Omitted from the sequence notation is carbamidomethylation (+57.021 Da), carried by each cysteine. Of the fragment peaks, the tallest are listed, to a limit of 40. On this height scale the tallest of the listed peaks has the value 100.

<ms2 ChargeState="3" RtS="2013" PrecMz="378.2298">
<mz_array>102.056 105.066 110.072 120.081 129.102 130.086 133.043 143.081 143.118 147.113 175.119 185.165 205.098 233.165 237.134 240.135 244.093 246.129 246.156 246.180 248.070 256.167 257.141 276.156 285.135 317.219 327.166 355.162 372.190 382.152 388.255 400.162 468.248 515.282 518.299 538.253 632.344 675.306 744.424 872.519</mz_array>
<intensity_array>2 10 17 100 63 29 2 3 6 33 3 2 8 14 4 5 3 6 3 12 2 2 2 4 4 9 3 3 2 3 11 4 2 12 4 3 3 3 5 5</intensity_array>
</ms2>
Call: FIKENLAAVK 99%
PTMs: none
Error: +2.1 ppm
Bond coverage: 8 of 9
Protein: Serine--tRNA ligase (serS, A0A0B7GRK3)
Explained peaks:
147.113: y1
246.180: y2
317.219: y3
388.255: y4
744.424: y7
872.519: y8
518.299: b4
632.344: b5
129.102: y1-18
130.086: y1-17
233.165: a2
143.081: int AA
244.093: int EN
256.167: int LAA
372.190: int KEN
102.056: imm(E)
120.081: imm(F)

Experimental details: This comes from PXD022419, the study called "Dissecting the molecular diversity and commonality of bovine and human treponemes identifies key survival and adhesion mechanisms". Experimental condition: material: cell pellet. Enzymatic digestion was performed using trypsin. These spectra were measured on Q Exactive.